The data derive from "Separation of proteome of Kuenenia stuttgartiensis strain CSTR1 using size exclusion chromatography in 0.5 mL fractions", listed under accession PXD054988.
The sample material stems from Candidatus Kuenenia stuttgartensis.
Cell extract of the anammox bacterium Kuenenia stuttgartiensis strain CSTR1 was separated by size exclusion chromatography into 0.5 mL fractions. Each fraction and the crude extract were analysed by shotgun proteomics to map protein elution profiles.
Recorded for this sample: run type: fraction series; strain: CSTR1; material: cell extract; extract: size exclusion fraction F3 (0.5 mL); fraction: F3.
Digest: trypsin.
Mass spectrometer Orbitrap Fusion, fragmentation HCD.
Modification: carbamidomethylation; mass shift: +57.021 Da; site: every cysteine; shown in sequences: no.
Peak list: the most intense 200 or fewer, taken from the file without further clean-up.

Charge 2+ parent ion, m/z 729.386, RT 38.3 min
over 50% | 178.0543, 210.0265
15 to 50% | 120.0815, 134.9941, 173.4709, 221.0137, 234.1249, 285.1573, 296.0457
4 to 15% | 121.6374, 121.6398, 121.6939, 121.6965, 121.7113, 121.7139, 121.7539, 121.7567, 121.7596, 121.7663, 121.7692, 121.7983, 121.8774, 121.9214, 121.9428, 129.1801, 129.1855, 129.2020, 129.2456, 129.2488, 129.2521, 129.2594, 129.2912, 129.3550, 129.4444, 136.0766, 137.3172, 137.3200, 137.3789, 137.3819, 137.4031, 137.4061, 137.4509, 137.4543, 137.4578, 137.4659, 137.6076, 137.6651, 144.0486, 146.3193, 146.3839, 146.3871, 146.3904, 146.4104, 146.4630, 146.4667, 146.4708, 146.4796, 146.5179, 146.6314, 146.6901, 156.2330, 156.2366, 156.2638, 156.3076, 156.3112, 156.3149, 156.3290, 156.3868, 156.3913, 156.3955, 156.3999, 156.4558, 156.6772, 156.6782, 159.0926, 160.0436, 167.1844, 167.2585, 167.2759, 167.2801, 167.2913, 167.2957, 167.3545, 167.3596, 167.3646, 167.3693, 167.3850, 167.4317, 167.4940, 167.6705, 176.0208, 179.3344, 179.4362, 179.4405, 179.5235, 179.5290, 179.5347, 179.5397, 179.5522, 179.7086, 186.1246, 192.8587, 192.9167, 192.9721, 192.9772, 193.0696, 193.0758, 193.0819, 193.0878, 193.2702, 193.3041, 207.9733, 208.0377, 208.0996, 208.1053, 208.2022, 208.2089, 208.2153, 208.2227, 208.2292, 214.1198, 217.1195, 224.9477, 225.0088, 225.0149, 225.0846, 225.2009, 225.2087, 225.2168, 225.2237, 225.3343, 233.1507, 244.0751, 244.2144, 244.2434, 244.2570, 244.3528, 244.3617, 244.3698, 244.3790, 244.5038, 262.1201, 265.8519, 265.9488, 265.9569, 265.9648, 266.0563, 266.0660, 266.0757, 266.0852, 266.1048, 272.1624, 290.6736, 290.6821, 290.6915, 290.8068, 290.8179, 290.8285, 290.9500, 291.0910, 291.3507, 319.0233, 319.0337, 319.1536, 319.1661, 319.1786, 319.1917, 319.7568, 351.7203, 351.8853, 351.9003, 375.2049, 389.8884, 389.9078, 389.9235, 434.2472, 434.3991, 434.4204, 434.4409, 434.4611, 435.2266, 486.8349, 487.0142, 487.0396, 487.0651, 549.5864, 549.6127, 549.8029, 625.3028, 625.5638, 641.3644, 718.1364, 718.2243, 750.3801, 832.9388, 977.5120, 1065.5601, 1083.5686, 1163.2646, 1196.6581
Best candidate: unidentified